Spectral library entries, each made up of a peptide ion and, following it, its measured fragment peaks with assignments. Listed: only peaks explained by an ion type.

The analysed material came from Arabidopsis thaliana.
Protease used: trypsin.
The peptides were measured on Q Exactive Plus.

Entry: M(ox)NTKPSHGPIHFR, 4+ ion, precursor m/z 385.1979
110.071	100	imm. H
120.081	10	imm. F
158.093	6	y1-NH3
175.119	57	y1
198.088	5	b2-CH4SO
230.127	28	y3++
262.086	7	b2
288.493	6	y7+++
305.161	5	y2-NH3
322.187	57	y2
335.197	9	y5++
338.161	4	b6++
349.856	8	y9+++
363.706	33	y6++
405.225	4	int HGPI
432.235	37	y7++
442.221	5	y3-NH3
459.246	59	y3
475.751	17	y8++
515.274	6	y9-H2O++
524.278	51	y9++
572.331	14	y4
588.325	5	y10++
726.403	50	y6
863.457	4	y7
Assignment confidence: 0.99

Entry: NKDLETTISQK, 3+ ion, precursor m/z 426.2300
101.071	13	imm. Q
102.055	49	imm. E
129.102	55	y1-H2O
130.086	19	y1-NH3
147.113	35	y1
173.128	4	int IS-CO
175.106	8	int TT-CO
185.092	7	int TT-H2O
187.144	23	int TI-CO
201.123	17	int IS
203.102	7	int TT
215.139	9	int TI
216.097	17	int SQ
225.134	3	b2-H2O
226.119	12	b2-NH3
229.118	9	int DL
238.147	5	y4++
243.146	11	b2
257.160	12	y2-H2O
258.144	20	y2-NH3
275.171	11	y2
340.160	7	b3-H2O
341.146	4	b3-NH3
344.191	4	y3-H2O
345.172	6	y3-NH3
357.214	3	int KDL
358.170	22	b3
362.203	100	y3
454.231	6	b4-NH3
457.278	6	y4-H2O
471.255	24	b4
475.287	62	y4
486.256	4	int KDLE
558.321	3	y5-H2O
559.302	3	y5-NH3
572.299	3	a5
576.334	39	y5
582.291	4	b5-H2O
600.298	22	b5
677.381	25	y6
683.336	9	b6-H2O
701.346	4	b6
784.376	5	b7-H2O
788.411	3	y7-H2O
802.390	4	b7
Assignment confidence: 0.99

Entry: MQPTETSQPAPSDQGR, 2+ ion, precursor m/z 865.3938
171.113	3	int PT-CO
175.118	2	y1
199.107	7	int PT
231.097	2	int TE
232.138	2	y2
243.079	9	b2-NH3
260.106	25	b2
310.139	10	int PTE-H2O
328.150	12	int PTE
332.147	2	int TET
360.199	17	y3
429.199	10	int PTET
516.229	5	int PTETS
562.257	2	y5
587.248	2	b5
644.287	16	int PTETSQ
659.310	27	y6
726.835	2	y14-H2O++
727.337	5	y14-NH3++
730.349	2	y7
735.842	21	y14++
790.873	4	y15-H2O++
827.400	100	y8
885.375	2	b8-H2O
903.389	4	b8
938.438	6	y9-NH3
955.457	6	y9
1042.486	16	y10
1143.537	19	y11
1254.571	2	y12-H2O
1272.573	9	y12
1373.632	6	y13
1452.665	4	y14-H2O
1470.679	49	y14
Assignment confidence: 0.99

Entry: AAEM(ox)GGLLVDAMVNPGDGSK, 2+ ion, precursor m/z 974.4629
143.081	11	b2
228.134	20	int GGL
272.123	22	b3
277.085	11	int EM(ox)
419.161	11	b4
463.216	13	y5
542.261	12	y6-H2O
560.266	100	y6
618.289	21	a7
646.286	17	b7
657.281	10	y7-NH3
674.312	47	y7
695.376	11	b8-CH4SO
759.363	14	b8
773.376	22	y8
1090.484	48	y11
1189.536	43	y12
1302.638	36	y13
1529.758	21	y16
Assignment confidence: 0.99